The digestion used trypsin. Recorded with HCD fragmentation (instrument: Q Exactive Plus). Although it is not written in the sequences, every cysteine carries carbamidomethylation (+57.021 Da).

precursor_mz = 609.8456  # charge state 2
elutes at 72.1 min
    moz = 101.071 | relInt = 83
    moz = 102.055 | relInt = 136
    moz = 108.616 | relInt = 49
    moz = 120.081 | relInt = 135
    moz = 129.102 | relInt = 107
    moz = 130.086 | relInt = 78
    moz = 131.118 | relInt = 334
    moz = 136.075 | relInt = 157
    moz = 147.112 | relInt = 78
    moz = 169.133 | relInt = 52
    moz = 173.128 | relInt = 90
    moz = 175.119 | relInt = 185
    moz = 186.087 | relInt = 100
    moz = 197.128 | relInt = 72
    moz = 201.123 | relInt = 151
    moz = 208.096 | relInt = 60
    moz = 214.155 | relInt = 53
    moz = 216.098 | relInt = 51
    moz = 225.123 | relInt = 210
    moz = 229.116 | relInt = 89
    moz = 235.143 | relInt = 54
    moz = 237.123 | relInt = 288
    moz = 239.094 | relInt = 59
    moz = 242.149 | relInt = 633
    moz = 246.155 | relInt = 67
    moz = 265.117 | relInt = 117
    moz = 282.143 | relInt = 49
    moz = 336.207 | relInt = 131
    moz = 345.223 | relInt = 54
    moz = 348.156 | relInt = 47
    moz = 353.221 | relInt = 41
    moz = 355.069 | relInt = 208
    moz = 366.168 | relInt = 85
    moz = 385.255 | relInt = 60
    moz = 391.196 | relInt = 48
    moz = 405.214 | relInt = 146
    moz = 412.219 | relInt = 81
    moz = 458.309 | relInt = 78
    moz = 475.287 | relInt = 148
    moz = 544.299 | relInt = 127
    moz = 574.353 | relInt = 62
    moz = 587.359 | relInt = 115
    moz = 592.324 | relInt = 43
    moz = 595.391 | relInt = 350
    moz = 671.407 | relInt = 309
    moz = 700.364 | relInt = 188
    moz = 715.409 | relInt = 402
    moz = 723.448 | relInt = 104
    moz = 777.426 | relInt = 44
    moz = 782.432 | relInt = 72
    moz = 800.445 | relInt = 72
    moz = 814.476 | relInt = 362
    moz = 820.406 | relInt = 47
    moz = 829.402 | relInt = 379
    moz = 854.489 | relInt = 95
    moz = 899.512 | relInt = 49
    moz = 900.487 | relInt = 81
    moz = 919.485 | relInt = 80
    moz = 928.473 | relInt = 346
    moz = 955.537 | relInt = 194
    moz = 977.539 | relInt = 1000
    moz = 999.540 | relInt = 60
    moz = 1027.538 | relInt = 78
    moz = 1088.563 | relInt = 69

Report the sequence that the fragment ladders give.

At charge 2+, a precursor m/z of 609.8456 gives a neutral mass of 1217.677 Da.

y-ion series, C-terminus onward, starting at 19.018 (water plus a proton):
y1 175.119: +156.101 = R
y2 246.155: +71.036 = A
y3 345.223: +99.068 = V
y4 458.309: +113.086 = L/I
y6 715.409: +257.100 = a gap, perhaps A + W, or C(+57.02) + P, or E + Q
y7 814.476: +99.067 = V
y8 977.539: +163.063 = Y
MH+ exceeds the last y ion by 241.14, corresponding to a gap, perhaps L/I + Q

b series, read from the N-terminus, beginning at a proton (1.007):
b2 242.149: +241.142 = a gap, perhaps L/I + Q
b3 405.214: +163.065 = Y

Result: <241.142>YV<257.100>LVAR, incomplete where a mass is shown. I and L are not distinguished.

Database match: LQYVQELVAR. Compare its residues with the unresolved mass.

LQ accounts for the 241.142 gap (calc. 241.143).
QE accounts for the 257.100 gap (calc. 257.101).
Whole peptide: calculated 1217.677 Da, measured 1217.677.

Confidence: secure, 99%
Explained peaks: 977.539 y8 | 242.149 b2 | 715.409 y6 | 814.476 y7 | 225.123 b2-17 | 175.119 y1 | 136.075 imm(Y) | 405.214 b3 | 102.055 imm(E) | 544.299 y9-18^2+ | 101.071 imm(Q) | 1027.538 b9-17 | 458.309 y4 | 1088.563 y9-17 | 246.155 y2 | 345.223 y3 | 214.155 a2 | 391.196 internal QYV
Likely interfering peptide: TYTMQPLPLR, 2+, precursor 610.33. Ions: 265.117 b2 | 366.168 b3 | 385.255 y3 | 595.391 y5 | 723.448 y6 | 854.489 y7 | 955.537 y8